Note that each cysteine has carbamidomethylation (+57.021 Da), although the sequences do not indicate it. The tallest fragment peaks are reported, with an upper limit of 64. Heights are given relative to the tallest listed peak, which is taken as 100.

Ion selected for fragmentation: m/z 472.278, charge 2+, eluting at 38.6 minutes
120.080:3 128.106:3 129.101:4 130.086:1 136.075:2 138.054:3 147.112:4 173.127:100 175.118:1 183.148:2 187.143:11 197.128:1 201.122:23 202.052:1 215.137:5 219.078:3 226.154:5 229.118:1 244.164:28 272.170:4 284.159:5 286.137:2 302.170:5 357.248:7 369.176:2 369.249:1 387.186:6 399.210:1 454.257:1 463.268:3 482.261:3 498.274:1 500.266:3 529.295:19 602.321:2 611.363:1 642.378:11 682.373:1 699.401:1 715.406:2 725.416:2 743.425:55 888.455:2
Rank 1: SITLGDLPK
How sure: 99%
PTMs: none
Formula: C42H74N10O14
Explained intensity: 87%
Bonds covered: 6 of 8
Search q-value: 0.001
From protein: CCR4-NOT transcription complex subunit 7 (ccf-1, Q17345)
Residues: 179-187
Protein's organism: Caenorhabditis elegans
Neutral mass: 942.541 Da
Residues the ladder does not order: S1-I2, G5-D6
Ions assigned: 147.112 is y_1, 244.164 is y_2, 357.248 is y_3, 529.295 is y_5, 642.378 is y_6, 743.425 is y_7, 201.122 is b_2, 302.170 is b_3, 129.101 is y_1-H2O, 130.086 is y_1-NH3, 226.154 is y_2-H2O, 725.416 is y_7-H2O, 284.159 is b_3-H2O, 682.373 is b_7-H2O, 173.127 is a_2, 463.268 is parent-H2O²⁺, 187.143 is internal IT-CO, 197.128 is internal IT-H2O, 215.137 is internal IT, 229.118 is internal DL, 286.137 is internal LGD, 387.186 is internal TLGD

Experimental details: Derived from Caenorhabditis elegans. Conditions of this sample: material: embryos; treatment: heat stress (26 °C); extract: GFP-Trap immunoprecipitation. Proteolytic enzyme: trypsin. Fragmentation by HCD; spectra measured on Orbitrap Exploris 480.